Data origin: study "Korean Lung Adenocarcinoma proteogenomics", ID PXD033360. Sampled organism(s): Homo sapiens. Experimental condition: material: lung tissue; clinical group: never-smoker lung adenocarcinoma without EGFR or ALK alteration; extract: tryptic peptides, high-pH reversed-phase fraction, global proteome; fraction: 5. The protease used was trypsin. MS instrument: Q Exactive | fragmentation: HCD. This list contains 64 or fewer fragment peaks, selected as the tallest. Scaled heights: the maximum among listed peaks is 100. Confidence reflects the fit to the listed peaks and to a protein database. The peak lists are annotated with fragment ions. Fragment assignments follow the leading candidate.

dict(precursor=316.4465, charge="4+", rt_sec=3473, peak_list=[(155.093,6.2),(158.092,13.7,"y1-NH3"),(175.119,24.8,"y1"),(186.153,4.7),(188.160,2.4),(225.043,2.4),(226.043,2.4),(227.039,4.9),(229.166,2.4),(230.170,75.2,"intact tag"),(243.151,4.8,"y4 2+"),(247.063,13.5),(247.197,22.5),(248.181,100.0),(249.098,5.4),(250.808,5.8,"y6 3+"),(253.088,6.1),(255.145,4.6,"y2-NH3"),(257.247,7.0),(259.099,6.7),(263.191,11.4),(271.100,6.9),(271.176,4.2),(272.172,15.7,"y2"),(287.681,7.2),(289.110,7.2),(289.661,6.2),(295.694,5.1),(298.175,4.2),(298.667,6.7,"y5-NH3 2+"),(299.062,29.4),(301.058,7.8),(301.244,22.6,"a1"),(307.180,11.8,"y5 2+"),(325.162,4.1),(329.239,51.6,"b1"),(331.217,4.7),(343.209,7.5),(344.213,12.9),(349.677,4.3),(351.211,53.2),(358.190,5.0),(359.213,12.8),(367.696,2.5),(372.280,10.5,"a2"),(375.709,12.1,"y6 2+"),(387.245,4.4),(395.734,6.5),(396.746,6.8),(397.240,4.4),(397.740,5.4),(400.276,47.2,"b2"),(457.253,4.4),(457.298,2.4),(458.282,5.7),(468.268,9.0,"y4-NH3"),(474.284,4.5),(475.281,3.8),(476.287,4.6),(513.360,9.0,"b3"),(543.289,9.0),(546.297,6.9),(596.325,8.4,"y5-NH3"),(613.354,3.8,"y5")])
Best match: [TMT6plex]-VALHQGRPR
Posterior probability: 99%
Alternative assignments: none
PTMs: a TMT 6/10/11-plex tag on the N-terminus
Formula: C52[13C]4H96N19[15N]O13
Matched intensity: 43%
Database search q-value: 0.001
Neutral mass: 1261.757 Da
Residues whose order the peaks leave open: G6-R7